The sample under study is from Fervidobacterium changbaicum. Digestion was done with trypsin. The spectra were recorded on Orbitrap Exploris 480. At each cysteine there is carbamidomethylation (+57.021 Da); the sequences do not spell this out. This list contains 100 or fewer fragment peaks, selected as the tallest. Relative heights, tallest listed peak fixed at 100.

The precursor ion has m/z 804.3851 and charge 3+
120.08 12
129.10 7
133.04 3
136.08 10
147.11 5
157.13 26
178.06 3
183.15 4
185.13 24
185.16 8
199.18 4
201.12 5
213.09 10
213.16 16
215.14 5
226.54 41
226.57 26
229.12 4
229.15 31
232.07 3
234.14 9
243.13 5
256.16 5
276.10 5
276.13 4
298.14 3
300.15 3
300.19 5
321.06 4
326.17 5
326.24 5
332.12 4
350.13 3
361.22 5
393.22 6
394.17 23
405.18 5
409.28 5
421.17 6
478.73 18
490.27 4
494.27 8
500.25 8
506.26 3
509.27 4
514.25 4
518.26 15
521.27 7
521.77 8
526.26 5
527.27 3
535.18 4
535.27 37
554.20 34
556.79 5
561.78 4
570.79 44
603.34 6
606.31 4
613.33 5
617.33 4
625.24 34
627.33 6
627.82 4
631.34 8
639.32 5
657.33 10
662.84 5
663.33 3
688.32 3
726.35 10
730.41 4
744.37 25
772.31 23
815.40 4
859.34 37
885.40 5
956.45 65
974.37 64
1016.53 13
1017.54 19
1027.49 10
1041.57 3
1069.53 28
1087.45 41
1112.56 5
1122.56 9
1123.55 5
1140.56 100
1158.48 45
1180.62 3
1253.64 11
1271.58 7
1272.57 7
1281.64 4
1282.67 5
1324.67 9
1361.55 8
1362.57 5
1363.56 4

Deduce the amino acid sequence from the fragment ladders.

Neutral mass 2410.133 Da (precursor m/z 804.3851, 3+).

y series, C-terminal residue first, counted from water plus a proton (19.018):
y1 147.11: +128.09 = K
y2 234.14: +87.03 = S
y3 394.17: +160.03 = C(+57.02)
y4 554.20: +160.03 = C(+57.02)
y5 625.24: +71.04 = A
y6 772.31: +147.07 = F
y7 859.34: +87.03 = S
y8 974.37: +115.03 = D
y9 1087.45: +113.08 = L/I
y10 1158.48: +71.03 = A
y11 1271.58: +113.10 = L/I
Delta (MH+ - last y): 1139.56 = a stretch of undetermined residues

b ladder, read from the N-terminal end, beginning with a proton (1.007):
b2 185.13: +184.12 = a gap that could be A + L/I
b3 256.16: +71.03 = A
b4 393.22: +137.06 = H
b5 494.27: +101.05 = T
b6 657.33: +163.06 = Y
b7 744.37: +87.04 = S
b9 956.45: +212.08 = a gap that could be D + P
b10 1069.53: +113.08 = L/I
b11 1140.56: +71.03 = A
b12 1253.64: +113.08 = L/I
b13 1324.67: +71.03 = A

Sequence with mass gaps: {184.12}AHTYS{212.08}LALALDSFACCSK. Mass does not tell L from I, so L stands for either.

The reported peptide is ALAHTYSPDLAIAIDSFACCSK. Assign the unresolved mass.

184.12 = AL (calculated 184.121)
212.08 = PD (calculated 212.080)
The peptide's calculated mass is 2410.130 Da.

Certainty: 99%
Assignments:
* 120.08 = imm(F)
* 129.10 = y1-18
* 133.04 = imm(C(cam))
* 136.08 = imm(Y)
* 147.11 = y1
* 157.13 = a2
* 185.13 = b2
* 213.09 = int(PD)
* 232.07 = int(AC)
* 234.14 = y2
* 256.16 = b3
* 300.15 = int(DLA)
* 321.06 = int(CC)
* 326.17 = int(PDL)
* 332.12 = int(DSF-18)
* 350.13 = int(DSF)
* 393.22 = b4
* 394.17 = y3
* 421.17 = y7-18^2
* 478.73 = b9^2
* 494.27 = b5
* 526.26 = b10-18^2
* 535.27 = b10^2
* 554.20 = y4
* 561.78 = b11-18^2
* 570.79 = b11^2
* 625.24 = y5
* 627.33 = b12^2
* 639.32 = b6-18
* 657.33 = b6
* 662.84 = b13^2
* 726.35 = b7-18
* 744.37 = b7
* 772.31 = y6
* 859.34 = y7
* 956.45 = b9
* 974.37 = y8
* 1069.53 = b10
* 1087.45 = y9
* 1122.56 = b11-18
* 1140.56 = b11
* 1158.48 = y10
* 1253.64 = b12
* 1271.58 = y11
* 1324.67 = b13